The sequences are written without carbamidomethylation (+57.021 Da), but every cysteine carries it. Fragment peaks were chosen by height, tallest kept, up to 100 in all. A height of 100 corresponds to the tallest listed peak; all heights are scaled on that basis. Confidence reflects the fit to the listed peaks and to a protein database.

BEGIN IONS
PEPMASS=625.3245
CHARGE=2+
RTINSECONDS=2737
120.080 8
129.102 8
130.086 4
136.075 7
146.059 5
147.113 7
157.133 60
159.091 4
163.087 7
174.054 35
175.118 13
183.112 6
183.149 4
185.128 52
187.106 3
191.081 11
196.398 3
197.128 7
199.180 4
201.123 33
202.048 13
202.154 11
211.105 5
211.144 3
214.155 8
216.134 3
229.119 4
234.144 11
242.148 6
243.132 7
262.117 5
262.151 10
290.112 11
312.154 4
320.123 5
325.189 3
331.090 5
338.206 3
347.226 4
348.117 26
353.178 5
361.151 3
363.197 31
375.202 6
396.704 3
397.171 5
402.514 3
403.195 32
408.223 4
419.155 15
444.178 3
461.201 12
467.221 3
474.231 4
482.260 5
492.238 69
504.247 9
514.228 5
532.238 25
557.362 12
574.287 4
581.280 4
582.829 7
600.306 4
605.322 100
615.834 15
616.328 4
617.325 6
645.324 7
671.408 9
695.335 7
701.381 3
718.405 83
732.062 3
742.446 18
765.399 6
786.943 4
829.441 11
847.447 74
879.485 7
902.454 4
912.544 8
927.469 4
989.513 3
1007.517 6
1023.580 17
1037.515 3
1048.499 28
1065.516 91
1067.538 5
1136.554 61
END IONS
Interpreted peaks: y1 = 175.118; y2 = 262.151; y3 = 363.197; y4 = 492.238; y5 = 605.322; y6 = 718.405; y7 = 847.447; y8 = 1065.516; y9 = 1136.554; b2 = 185.128; b3 = 403.195; b4 = 532.238; b5 = 645.324; y4-H2O = 474.231; y6-NH3 = 701.381; y7-H2O = 829.441; y8-NH3 = 1048.499; b4-H2O = 514.228; a2 = 157.133; a3 = 375.202; a5 = 617.325; int EL = 243.132; int AW(+31.99)-CO = 262.117; int AW(+31.99) = 290.112; int W(+31.99)E-CO = 320.123; int W(+31.99)E = 348.117; int AW(+31.99)E = 419.155; int W(+31.99)EL = 461.201; int W(+31.99)ELL = 574.287; imm(W) = 159.091
Putative IDs: {"LAW(+31.99)ELLETSR": 0.90}
Modifications: dioxidation on W3 | Formula: C55H88N14O19 | Calculated monoisotopic mass: 1248.6350 Da | Precursor mass error: -0.5 ppm | Intensity explained: 67% | Bond coverage: 9 of 9 | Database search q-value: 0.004 | Organism: Caenorhabditis elegans | Measured neutral mass: 1248.634 Da

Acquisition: The sample under study is from Caenorhabditis elegans. The sample: material: embryos; treatment: heat stress (26 °C); extract: GFP-Trap immunoprecipitation. The digest was prepared with trypsin. Note that the data were acquired on Orbitrap Exploris 480 with HCD fragmentation.